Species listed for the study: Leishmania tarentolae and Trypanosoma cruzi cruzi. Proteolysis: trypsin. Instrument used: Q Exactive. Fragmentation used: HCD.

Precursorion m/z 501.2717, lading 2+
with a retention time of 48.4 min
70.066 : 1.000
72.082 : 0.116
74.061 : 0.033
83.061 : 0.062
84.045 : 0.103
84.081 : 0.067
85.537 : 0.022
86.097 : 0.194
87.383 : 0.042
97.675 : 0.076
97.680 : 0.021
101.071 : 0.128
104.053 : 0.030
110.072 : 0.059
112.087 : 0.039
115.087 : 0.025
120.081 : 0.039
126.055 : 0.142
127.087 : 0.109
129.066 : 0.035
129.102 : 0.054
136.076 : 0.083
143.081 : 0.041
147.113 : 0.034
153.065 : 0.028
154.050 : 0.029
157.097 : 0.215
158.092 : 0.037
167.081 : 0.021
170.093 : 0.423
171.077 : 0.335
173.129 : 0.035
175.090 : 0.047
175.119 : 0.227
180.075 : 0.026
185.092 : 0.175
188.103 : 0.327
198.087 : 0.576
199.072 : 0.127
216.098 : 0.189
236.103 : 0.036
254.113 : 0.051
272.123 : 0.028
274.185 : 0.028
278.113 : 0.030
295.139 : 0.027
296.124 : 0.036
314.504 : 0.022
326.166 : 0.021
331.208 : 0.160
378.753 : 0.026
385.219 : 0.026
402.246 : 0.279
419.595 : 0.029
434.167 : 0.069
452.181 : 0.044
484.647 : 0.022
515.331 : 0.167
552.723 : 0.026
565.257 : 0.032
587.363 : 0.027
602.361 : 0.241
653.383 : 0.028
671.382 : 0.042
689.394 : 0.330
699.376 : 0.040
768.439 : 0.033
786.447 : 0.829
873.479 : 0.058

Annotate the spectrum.
y1 +R 175.12, y2 +V 274.19, y3 +G 331.21, y4 +A 402.25, y5 +L 515.33, y6 +S 602.36, y7 +S 689.39, y8 +P 786.45, y9 +S 873.48, b2 +QS 216.10, y1-17 158.09, y4-17 385.22, y7-18 671.38, y8-18 768.44, b2-18 198.09, b2-17 199.07, b3-18 295.14, b3-17 296.12, a1 101.07, a2 188.10, int(AG) 129.07, int(GV-28) 129.10, int(GV) 157.10, int(SP-18) 167.08, int(SP) 185.09, int(SPS-18) 254.11, int(SPS) 272.12, immonium P 70.07, immonium V 72.08, immonium Q-17 84.05, immonium L/I 86.10, immonium R-17 112.09

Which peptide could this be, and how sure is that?
QSPSSLAGVR
Assignment confidence: confident, 99%

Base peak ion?
The peak at m/z 70.066 comes from immonium P, that is, the immonium ion of proline.

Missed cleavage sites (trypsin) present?
Zero.